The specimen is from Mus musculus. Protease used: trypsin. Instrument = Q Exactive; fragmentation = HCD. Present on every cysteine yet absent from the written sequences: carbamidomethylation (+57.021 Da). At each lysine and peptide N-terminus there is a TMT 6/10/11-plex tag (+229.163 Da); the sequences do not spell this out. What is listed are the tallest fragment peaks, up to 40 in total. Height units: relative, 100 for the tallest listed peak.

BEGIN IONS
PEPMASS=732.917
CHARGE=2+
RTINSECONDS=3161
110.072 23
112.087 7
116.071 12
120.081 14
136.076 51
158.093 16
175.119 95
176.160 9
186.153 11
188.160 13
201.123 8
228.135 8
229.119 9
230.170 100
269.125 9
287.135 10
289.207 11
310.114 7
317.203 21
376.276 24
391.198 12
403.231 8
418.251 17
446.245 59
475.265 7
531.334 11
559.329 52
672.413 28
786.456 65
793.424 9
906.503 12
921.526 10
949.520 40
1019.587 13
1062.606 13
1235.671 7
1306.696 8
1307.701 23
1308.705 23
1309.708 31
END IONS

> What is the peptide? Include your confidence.
SEIINYIVER (99%)

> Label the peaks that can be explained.
m/z 112.09: immonium R-NH3
m/z 136.08: immonium Y
m/z 158.09: y1-NH3
m/z 175.12: y1
m/z 201.12: internal VE-CO
m/z 228.14: internal IN
m/z 229.12: internal VE
m/z 230.17: intact tag
m/z 287.14: y2-NH3
m/z 289.21: a1
m/z 317.20: b1
m/z 391.20: internal INY
m/z 403.23: y3
m/z 418.25: a2
m/z 446.25: b2
m/z 531.33: a3
m/z 559.33: b3
m/z 672.41: b4
m/z 786.46: b5
m/z 793.42: y6
m/z 906.50: y7
m/z 921.53: a6
m/z 949.52: b6
m/z 1019.59: y8
m/z 1062.61: b7

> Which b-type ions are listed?
b1, b2, b3, b4, b5, b6 and b7.

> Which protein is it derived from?
Titin (Ttn, A2ASS6), residues 23473 to 23482.

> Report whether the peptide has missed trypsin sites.
There are none.